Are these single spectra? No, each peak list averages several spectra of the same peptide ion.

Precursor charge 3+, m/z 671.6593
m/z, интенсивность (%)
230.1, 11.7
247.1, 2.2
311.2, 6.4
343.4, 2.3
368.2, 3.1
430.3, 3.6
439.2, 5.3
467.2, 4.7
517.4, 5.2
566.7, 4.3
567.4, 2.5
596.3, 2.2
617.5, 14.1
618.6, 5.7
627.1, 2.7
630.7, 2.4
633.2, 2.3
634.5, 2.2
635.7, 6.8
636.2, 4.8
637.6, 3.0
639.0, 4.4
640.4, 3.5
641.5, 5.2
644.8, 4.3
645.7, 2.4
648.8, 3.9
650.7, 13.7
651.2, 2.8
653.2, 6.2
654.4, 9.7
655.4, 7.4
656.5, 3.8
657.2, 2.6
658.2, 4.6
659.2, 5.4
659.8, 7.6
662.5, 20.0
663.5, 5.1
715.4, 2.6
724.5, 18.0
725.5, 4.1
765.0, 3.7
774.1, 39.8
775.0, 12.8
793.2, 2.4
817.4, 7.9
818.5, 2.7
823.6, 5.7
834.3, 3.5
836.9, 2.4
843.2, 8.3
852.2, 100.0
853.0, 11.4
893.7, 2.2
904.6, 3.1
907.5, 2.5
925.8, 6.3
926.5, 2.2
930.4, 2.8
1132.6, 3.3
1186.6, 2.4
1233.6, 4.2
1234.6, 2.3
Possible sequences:
1. YM[+15.9949]GVVDVTSDIYHSSPVK, confident
Modifications: oxidation on M2
Molecular formula: C89H137N21O30S
Calculated mass: 2011.9561 Da
Matched intensity: 51%
Cleavages seen: 10 of 17
Protein's organism: Schizosaccharomyces pombe
Stretches of unproven order: Y1-M2, D6-V7, S9-I11, S15-K18
Peaks accounted for:
311.2 b2
368.2 b3
430.3 y4
467.2 b4
517.4 y5
617.5 y11²⁺ or y17³⁺
654.4 y6
724.5 y13²⁺
774.1 y14²⁺
817.4 y7
818.5 y7 M+1
823.6 y15²⁺
843.2 y16-H2O²⁺
852.2 y16²⁺
1132.6 y10
1233.6 y11
1234.6 y11 M+1

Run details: In terms of species, the sample is from Schizosaccharomyces pombe. The experiment used CID for fragmentation. MS2 resolution: low (0.5 m/z tolerance).